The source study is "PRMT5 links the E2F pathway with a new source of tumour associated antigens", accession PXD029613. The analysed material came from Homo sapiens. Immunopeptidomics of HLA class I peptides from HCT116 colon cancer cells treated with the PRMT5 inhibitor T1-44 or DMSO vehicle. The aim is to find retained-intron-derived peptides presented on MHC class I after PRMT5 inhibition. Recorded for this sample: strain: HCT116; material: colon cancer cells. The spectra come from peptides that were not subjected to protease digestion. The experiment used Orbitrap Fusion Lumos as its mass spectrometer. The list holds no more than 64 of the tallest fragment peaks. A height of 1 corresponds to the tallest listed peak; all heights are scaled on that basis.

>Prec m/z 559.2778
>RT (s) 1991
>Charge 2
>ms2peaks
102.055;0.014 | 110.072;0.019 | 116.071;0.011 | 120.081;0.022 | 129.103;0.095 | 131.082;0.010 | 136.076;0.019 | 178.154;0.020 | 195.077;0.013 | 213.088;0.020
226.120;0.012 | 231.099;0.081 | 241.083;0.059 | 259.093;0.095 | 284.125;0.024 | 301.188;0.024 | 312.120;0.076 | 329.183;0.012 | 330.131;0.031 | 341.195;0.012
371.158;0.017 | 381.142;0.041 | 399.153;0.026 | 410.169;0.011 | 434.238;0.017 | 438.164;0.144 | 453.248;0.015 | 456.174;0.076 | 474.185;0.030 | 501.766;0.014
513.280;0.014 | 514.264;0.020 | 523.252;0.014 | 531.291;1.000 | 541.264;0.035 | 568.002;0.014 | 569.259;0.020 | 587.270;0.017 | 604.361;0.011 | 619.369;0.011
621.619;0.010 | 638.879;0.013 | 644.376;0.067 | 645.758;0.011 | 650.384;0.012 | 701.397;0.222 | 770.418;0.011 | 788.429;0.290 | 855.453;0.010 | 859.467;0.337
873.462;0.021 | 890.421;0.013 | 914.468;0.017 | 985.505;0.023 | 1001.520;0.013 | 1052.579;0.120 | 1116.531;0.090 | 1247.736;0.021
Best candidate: EEASGIPSRTA
Conf.: 0.99
Other candidates: none
Chemical formula: C45H76N14O19; Error: -0.1 ppm; Explained intensity: 72%; Bonds covered: 6 of 10; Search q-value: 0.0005; Taxon: Homo sapiens; Observed mass: 1116.541 Da
Marked peaks: y4 = 434.238, y5 = 531.291, y6 = 644.376, y7 = 701.397, y8 = 788.429, y9 = 859.467, b2 = 259.093, b3 = 330.131, b5 = 474.185, b6 = 587.270, y5-H2O = 513.280, y5-NH3 = 514.264, y8-H2O = 770.418, b2-H2O = 241.083, b3-H2O = 312.120, b4-H2O = 399.153, b5-H2O = 456.174, b6-H2O = 569.259, a1 = 102.055, a2 = 231.099, int(ASGI) = 329.183, int(PSR) = 341.195